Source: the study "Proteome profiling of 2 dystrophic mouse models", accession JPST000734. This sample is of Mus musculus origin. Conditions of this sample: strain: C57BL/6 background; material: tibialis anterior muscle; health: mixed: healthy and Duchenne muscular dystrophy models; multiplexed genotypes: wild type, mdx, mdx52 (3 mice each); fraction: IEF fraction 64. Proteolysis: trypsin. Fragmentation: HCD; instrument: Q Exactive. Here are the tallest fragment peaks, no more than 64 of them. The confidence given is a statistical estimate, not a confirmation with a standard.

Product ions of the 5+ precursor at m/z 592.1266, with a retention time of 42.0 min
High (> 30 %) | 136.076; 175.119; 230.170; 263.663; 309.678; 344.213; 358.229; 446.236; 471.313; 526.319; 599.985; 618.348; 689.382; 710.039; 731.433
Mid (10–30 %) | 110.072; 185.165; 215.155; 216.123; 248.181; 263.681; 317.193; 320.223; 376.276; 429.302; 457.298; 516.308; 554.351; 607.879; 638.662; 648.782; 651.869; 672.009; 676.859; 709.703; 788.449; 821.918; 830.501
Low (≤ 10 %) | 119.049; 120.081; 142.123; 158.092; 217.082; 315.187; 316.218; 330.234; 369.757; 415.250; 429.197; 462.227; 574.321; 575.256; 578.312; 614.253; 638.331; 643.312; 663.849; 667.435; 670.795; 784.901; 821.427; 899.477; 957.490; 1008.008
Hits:
- (tmt)-QLM(ox)IVITDGVSHDRDK(tmt)LDEAAR - almost certain
Mods: a TMT 6/10/11-plex tag on the N-terminus, oxidation on M3 and a TMT 6/10/11-plex tag on K16
Molecular formula: C120[13C]8H216N34[15N]2O41S
Matched intensity: 48%
Cleavages seen: 14 of 21
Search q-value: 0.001
From protein: Collagen alpha-5(VI) chain (Col6a5, A6H584)
Taxon: Mus musculus
Order not shown by the fragments: G9-V10, S11-D13, R14-D15, K16-D18
Fragment assignments: {"110.07": "Imm-H", "158.09": "y1-NH3", "175.12": "y1", "230.17": "whole tag", "317.19": "y3", "330.23": "a1", "358.23": "b1", "429.20": "int LDEA", "446.24": "y4", "471.31": "b2", "516.31": "y7++", "554.35": "b3-CH4SO", "599.99": "y14+++", "618.35": "b3", "638.33": "y15+++", "638.66": "y15+++ iso1", "651.87": "y9++", "667.44": "b4-CH4SO", "672.01": "y16+++", "709.70": "y17+++", "710.04": "y17+++ iso1", "731.43": "b4", "821.43": "y12++", "830.50": "b5", "899.48": "y14++"}